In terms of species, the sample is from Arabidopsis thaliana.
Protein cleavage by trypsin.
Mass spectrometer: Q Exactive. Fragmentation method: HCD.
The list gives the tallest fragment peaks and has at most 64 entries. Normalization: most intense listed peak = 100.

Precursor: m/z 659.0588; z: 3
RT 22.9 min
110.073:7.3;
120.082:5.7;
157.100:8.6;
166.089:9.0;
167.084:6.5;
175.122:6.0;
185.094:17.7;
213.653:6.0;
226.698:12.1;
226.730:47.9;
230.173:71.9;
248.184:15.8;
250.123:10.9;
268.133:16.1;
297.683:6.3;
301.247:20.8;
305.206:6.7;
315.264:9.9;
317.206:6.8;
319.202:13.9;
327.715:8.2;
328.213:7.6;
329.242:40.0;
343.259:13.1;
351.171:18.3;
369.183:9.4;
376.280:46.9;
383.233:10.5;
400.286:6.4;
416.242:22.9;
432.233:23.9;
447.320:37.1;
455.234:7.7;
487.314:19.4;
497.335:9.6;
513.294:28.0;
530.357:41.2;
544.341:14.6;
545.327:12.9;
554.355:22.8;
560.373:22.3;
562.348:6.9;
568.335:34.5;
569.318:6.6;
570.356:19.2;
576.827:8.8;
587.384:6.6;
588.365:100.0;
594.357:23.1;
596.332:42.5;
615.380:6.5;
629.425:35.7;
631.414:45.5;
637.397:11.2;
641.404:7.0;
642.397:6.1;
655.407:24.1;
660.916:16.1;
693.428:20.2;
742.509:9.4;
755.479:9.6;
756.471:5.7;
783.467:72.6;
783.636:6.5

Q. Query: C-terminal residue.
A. Lysine, symbol K.

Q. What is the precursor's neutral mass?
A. The value is 1974.155 Da, the product of (m/z − 1.00728) and 3.

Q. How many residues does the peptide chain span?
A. It contains 15 residues.

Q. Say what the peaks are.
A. y1 +K[+229.1629] = 376.280; y2 +A = 447.320; y3 +M[+15.9949] = 594.357; y3^2+ = 297.683; y4 +V = 693.428; b1 +[+229.1629]-V = 329.242; b3 +PA = 497.335; b4 +G = 554.355; b5 +T = 655.407; b6 +Q = 783.467; y3-CH4SO = 530.357; y4-CH4SO = 629.425; y5-CH4SO = 742.509; b5-H2O = 637.397; a1 = 301.247; a6 = 755.479; PAGTQ internal = 455.234; intact tag = 230.173; a6 iso1 = 756.471

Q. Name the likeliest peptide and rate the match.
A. {"[+229.1629]-VPAGTQPSTTLVM[+15.9949]AK[+229.1629]": 0.99}

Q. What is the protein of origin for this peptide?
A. Chaperone protein dnaJ A6, chloroplastic (DJA6, Q9SJZ7), residues 376 to 390; number of other genes with the same peptide: 7.